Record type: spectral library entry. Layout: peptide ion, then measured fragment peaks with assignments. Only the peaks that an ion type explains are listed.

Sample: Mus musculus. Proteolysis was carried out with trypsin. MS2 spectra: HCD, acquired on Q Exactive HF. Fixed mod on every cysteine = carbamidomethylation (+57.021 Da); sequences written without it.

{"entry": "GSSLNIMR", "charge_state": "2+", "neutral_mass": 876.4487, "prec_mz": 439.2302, "m_z": [127.049,145.060,158.092,173.128,175.118,183.112,200.138,201.122,214.081,228.133,232.092,289.131,297.154,306.158,315.164,358.198,419.242,516.257,533.284,646.368,715.389,733.399], "height": [2.9,16.4,4.1,33.3,29.1,3.9,6.5,8.0,25.1,8.6,3.5,7.1,4.7,24.6,3.2,6.1,27.3,11.8,100.0,34.7,3.3,42.3], "label": ["b2-H2O+","b2+","y1-NH3+","internal-SL-CO","y1+","internal-SL-H2O","internal-LN-CO","internal-SL","b3-H2O+","internal-LN","b3+","y2-NH3+","internal-SLN-H2O","y2+","internal-SLN","y6-H2O++","y3+","y4-NH3+","y4+","y5+","y6-H2O+","y6+"]}
Estimated confidence: 99%

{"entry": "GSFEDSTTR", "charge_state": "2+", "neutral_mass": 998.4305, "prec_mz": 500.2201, "m_z": [120.080,145.060,175.118,274.118,464.244,579.271,690.303,708.313,855.379], "height": [100.0,6.9,16.3,10.7,27.8,61.1,12.1,51.7,14.6], "label": ["imm. F","b2+","y1+","b3-H2O+","y4+","y5+","y6-H2O+","y6+","y7+"]}
Estimated confidence: 99%

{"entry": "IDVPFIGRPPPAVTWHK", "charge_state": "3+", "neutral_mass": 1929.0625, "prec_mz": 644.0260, "m_z": [120.080,129.102,130.086,147.112,159.091,201.122,217.133,229.117,245.127,284.170,286.149,534.966,571.334,623.347,679.884,753.418,753.918,801.944,908.994,1032.559], "height": [69.2,41.7,15.5,23.3,51.9,48.1,22.1,90.5,23.4,43.6,29.8,32.7,16.0,21.8,36.0,40.9,49.2,100.0,16.0,21.3], "label": ["imm. F","y1-H2O+","y1-NH3+","y1+","imm. W","a2+","internal-PF-CO","b2+","internal-PF","y2+","y4++","y14+++","internal-PFIGR","y11++","y12++","y13++","y13++ iso1","y14++","y16++","y9+"]}
Estimated confidence: 99%

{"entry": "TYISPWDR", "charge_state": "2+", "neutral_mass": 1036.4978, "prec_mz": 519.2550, "m_z": [136.075,159.091,173.128,175.118,201.122,237.122,249.158,265.117,277.154,284.138,287.141,290.145,378.200,399.163,476.220,556.249,573.276,642.294,643.281,660.307,755.380,773.391,936.451], "height": [13.8,1.3,1.7,18.4,3.8,100.0,4.2,30.9,1.5,1.4,6.3,1.7,1.8,1.4,2.0,5.4,23.4,1.4,2.6,46.5,2.8,57.9,2.9], "label": ["imm. Y","imm. W","internal-IS-CO","y1+","internal-IS","a2+","internal-YI-CO","b2+","internal-YI","internal-PW","y4++","y2+","b3+","internal-PWD","y3+","y4-NH3+","y4+","y5-H2O+","y5-NH3+","y5+","y6-H2O+","y6+","y7+"]}
Estimated confidence: 99%

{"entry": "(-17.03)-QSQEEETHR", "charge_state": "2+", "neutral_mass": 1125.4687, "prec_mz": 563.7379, "m_z": [171.076,175.118,198.086,199.070,216.097,241.080,258.107,259.091,309.118,312.176,327.129,391.673,413.224,455.702,456.168,542.266,554.732,555.229,653.297,671.308,782.339,800.350,911.382], "height": [19.5,74.0,12.4,22.0,16.0,39.9,19.8,17.7,88.3,51.4,56.9,13.3,74.5,15.8,14.3,81.6,16.4,22.9,19.6,100.0,26.3,76.1,13.4], "label": ["a2+","y1+","internal-SQ-H2O","b2+","internal-SQ","internal-EE-H2O","internal-QE","internal-EE","b3-H2O+","y2+","b3+","y6-H2O++","y3+","y7-H2O++","b4+","y4+","p-H2O++","p-NH3++","y5-H2O+","y5+","y6-H2O+","y6+","y7-NH3+"]}
Estimated confidence: 99%